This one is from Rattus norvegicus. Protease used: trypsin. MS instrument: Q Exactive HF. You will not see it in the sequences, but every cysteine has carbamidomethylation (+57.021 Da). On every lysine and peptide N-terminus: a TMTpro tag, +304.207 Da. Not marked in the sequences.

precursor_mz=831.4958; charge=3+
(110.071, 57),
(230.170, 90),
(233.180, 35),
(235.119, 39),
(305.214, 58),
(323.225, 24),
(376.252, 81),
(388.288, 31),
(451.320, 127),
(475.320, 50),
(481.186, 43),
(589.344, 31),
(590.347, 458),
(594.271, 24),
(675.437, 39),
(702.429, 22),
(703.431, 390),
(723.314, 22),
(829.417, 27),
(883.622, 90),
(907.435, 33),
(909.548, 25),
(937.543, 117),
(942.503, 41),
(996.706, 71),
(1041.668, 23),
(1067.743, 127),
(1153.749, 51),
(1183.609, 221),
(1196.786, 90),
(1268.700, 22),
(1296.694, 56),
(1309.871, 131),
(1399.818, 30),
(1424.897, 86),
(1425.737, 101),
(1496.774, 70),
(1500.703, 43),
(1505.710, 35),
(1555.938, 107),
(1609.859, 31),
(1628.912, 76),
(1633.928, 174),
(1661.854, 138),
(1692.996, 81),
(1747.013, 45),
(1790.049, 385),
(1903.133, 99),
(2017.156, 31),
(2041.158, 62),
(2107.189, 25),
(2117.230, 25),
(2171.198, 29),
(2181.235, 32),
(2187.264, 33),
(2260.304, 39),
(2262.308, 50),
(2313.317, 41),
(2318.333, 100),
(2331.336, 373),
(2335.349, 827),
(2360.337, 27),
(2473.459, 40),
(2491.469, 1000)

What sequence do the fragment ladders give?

Precursor (3+) at m/z 831.4958: neutral mass 2491.466 Da.

y fragments, read from the C-terminus, starting with one water and one proton (19.018):
y1 451.320: +432.302 = K(+304.21)
y2 883.622: +432.302 = K(+304.21)
y3 996.706: +113.084 = L/I
y4 1067.743: +71.037 = A
y5 1196.786: +129.043 = E
y6 1309.871: +113.085 = L/I
y7 1424.897: +115.026 = D
y8 1555.938: +131.041 = M
y9 1692.996: +137.058 = H
y10 1790.049: +97.053 = P
y11 1903.133: +113.084 = L/I
y13 2117.230: +214.097 = tentatively D + V, order unknown
How far from the last y ion to MH+? 375.24 = A with the terminal +304.21

b ladder from the N-terminus, baseline proton = 1.007:
b1 376.252: +375.245 = A with the terminal +304.21
b2 475.320: +99.068 = V
b3 590.347: +115.027 = D
b4 703.431: +113.084 = L/I
b6 937.543: +234.112 = tentatively A + Y, or F + S, or H + P, order unknown
b8 1183.609: +246.066 = tentatively D + M, order unknown
b9 1296.694: +113.085 = L/I
b10 1425.737: +129.043 = E
b11 1496.774: +71.037 = A
b12 1609.859: +113.085 = L/I
Step from the final b ion to the whole peptide (MH+ - H2O): 864.60 = perhaps K(+304.21) + K(+304.21)

Result: AVDIPHMDIEALKK, 2491.465 Da (calculated). Note that the steps do not separate L from I.

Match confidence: near certain
Annotated peaks: 451.320 y1; 883.622 y2; 996.706 y3; 1067.743 y4; 1196.786 y5; 1309.871 y6; 1424.897 y7; 1555.938 y8; 1692.996 y9; 1790.049 y10; 1903.133 y11; 2117.230 y13; 376.252 b1; 475.320 b2; 590.347 b3; 703.431 b4; 937.543 b6; 1183.609 b8; 1296.694 b9; 1425.737 b10; 1496.774 b11; 1609.859 b12; 675.437 a4; 909.548 a6; 1268.700 a9; 235.119 PH internal; 481.186 PHMD internal; 594.271 PHMDI internal; 723.314 PHMDIE internal; 110.071 immonium H; 305.214 whole tag